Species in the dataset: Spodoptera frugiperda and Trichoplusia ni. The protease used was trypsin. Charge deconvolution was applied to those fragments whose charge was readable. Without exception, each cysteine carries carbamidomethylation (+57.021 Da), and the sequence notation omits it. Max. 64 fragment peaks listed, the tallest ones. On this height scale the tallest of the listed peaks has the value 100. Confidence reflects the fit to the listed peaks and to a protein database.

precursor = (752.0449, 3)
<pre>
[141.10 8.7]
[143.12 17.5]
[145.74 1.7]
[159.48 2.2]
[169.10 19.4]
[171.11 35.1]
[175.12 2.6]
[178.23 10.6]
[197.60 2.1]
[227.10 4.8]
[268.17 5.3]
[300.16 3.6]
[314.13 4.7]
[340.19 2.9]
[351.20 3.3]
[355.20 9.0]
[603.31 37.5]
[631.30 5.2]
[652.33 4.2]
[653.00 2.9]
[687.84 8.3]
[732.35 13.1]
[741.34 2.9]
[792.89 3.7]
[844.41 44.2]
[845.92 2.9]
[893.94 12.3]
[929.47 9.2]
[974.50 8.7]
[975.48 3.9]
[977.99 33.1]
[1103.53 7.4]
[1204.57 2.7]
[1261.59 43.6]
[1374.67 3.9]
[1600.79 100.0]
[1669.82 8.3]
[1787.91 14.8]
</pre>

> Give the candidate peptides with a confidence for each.
VAEPAVSPEIGTENKEPTTER (99%)

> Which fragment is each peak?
{"1600.79": "y14+", "844.41": "y15++", "1261.59": "y11+", "603.31": "y5+", "171.11": "b2+", "977.99": "y18++", "169.10": "int. PA", "143.12": "a2+", "732.35": "y6+", "893.94": "y16++", "929.47": "y17++", "355.20": "int. KEP", "974.50": "y8+", "141.10": "int. PA-CO", "1669.82": "y15-H2O+", "687.84": "y12++", "1103.53": "y9+", "268.17": "int. PAV", "631.30": "y11++", "227.10": "int. EP", "314.13": "int. SPE", "652.33": "y18+++", "1374.67": "y12+", "300.16": "b3+", "1204.57": "y10+", "175.12": "y1+"}